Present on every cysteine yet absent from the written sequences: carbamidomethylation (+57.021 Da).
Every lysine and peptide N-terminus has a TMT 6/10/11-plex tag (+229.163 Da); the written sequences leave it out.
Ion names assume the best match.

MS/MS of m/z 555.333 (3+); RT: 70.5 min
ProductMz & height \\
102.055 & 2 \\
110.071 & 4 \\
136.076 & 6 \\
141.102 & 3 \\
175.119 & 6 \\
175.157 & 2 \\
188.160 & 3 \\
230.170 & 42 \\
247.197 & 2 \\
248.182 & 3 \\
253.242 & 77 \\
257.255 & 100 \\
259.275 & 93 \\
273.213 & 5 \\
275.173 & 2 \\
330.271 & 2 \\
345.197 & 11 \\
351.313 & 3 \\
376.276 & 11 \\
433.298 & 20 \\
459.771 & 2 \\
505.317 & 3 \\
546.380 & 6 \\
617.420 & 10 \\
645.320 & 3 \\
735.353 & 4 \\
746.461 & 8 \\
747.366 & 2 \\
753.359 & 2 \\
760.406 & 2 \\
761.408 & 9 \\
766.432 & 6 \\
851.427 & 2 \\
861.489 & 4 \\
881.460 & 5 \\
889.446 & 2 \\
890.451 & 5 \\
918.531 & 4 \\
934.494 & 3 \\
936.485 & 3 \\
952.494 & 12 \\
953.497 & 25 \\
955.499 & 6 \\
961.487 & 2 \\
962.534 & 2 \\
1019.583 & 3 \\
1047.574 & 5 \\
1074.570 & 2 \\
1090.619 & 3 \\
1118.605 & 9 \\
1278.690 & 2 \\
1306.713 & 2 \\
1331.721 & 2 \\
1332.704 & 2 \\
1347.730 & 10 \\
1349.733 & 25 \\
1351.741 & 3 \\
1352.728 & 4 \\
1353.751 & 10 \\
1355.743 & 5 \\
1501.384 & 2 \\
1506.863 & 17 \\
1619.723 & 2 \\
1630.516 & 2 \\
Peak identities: {"230.170": "tag ion", "433.298": "y2", "376.276": "y1", "345.197": "b1", "617.420": "y4", "1118.605": "b6", "746.461": "y5", "546.380": "y3", "1047.574": "b5", "918.531": "b4", "861.489": "y6", "1090.619": "a6", "1019.583": "a5", "962.534": "y7", "459.771": "b4(2+)", "102.055": "E immonium"}
Proposed sequence: DKTDEAIGK
How sure: 90%
Molecular formula: C64[13C]12H129N14[15N]3O23 | Calculated mass: 1662.9761 Da | Matched intensity: 22% | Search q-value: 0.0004 | Precursor neutral mass: 1662.977 Da | Residues the ladder does not order: none

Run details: The sample was taken from Mytilus galloprovincialis. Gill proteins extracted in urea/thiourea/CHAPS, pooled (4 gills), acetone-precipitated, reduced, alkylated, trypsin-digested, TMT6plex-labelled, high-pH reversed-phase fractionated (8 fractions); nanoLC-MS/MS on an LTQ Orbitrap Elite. The sample: run type: fraction series; material: gills; mixed conditions: control, solvent control (acetone) and TDCPP 10 µg/L at 7 and 28 days; extract: high pH reversed-phase peptide fraction; fraction: fraction 3. Digest: trypsin. The measurements were made on LTQ Orbitrap Elite.